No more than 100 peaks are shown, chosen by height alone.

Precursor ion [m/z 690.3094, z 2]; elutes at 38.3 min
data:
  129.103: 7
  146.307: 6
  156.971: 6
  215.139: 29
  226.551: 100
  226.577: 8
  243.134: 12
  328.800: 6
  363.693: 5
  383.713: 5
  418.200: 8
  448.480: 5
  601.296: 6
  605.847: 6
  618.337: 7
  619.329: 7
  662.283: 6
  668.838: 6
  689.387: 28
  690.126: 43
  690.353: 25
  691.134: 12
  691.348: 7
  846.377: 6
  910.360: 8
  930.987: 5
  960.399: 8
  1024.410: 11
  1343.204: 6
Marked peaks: 418.200 y4+ | 662.283 y6+ | 910.360 y8+ | 1024.410 y9+ | 243.134 b2+ | 960.399 y9-CH4SO+ | 215.139 a2+
Best hit: EILNTM[Oxidation]DEGEGR (confidence 90%)
PTMs: oxidation on M6 | Precursor error: +0.6 ppm | Share of listed intensity explained: 21% | Bonds covered: 5 of 11 | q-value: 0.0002 | From protein: NADP-dependent oxidoreductase domain-containing protein (FOMPIDRAFT_1021762, S8G2E3) | Residues: 253-264 | Neutral mass: 1378.604 Da

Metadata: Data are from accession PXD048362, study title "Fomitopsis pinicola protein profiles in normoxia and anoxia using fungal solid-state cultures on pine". The sample analysed here came from Fomitopsis pinicola. Peptides were produced with trypsin as the protease. Instrument | Orbitrap Exploris 480.